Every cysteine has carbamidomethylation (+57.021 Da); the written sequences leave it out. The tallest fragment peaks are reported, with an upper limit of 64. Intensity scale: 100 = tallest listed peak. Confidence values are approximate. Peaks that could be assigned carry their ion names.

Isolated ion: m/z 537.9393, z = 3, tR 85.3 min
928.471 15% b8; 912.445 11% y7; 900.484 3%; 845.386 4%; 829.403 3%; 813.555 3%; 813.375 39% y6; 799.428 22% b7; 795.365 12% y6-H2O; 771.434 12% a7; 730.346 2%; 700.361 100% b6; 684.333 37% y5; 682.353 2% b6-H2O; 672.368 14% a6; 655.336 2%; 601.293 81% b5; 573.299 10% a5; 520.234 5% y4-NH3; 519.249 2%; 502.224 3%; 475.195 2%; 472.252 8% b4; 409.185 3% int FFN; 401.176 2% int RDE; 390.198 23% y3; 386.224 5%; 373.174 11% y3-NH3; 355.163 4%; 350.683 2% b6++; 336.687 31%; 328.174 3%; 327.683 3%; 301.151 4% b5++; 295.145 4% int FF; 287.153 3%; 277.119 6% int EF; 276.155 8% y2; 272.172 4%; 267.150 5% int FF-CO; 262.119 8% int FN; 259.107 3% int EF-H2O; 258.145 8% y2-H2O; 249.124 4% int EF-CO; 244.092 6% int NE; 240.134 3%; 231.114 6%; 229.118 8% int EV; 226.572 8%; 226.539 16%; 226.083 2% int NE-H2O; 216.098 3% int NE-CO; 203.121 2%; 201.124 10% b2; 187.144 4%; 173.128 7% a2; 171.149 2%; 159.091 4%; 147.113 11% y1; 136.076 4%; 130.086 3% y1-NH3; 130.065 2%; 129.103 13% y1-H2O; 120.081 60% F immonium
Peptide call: SLRDEVVEFFNEK, very high, 99%
Modified residues: none
Elemental formula: C72H110N18O24
Monoisotopic mass: 1610.7940 Da
Share of listed intensity explained: 82%
Bonds covered: 9 of 12
Source protein: Ribosomal silencing factor RsfS (rsfS, H9UBI3)
Residues: 56-68
Measured neutral mass: 1610.796 Da
Residues the ladder does not order: S1-L2, R3-D4

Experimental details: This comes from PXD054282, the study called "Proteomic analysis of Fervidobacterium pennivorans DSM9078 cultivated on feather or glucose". Source organism: Fervidobacterium pennivorans DSM 9078. Proteins were cut into peptides with trypsin. Which instrument? Orbitrap Exploris 480.